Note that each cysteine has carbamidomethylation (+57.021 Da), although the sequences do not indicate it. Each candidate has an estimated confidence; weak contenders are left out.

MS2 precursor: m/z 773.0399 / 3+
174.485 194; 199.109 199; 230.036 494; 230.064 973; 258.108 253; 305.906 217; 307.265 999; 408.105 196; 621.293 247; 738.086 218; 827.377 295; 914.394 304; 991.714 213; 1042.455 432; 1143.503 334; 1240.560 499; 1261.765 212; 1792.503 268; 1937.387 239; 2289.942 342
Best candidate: LAMQEFMILPTGASSFSEAMR [probable]
Modifications: none; Monoisotopic mass: 2316.0952 Da; Mass error: +1.1 ppm; Matched intensity: 26%; Cleavages seen: 5 of 20; Stretches of unproven order: L1-L9, G12-A13, S15-R21
Ions assigned:
827.377: y7+
914.394: y8+
1042.455: y10+
1143.503: y11+
1240.560: y12+

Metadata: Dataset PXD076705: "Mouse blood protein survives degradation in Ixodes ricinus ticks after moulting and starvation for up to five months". The biological material was derived from Ixodes ricinus. Pooled ticks were crushed in PBS with protease inhibitor, then reduced, alkylated and cleaned by SP3. Trypsin/Lys-C digest; nano C18 LC with a 66 min gradient; Q Exactive data-dependent acquisition, top 12. Recorded for this sample: material: whole tick protein extract (pooled ticks). Proteins were digested with trypsin. The spectra come from Q Exactive HF, and fragmentation was by HCD.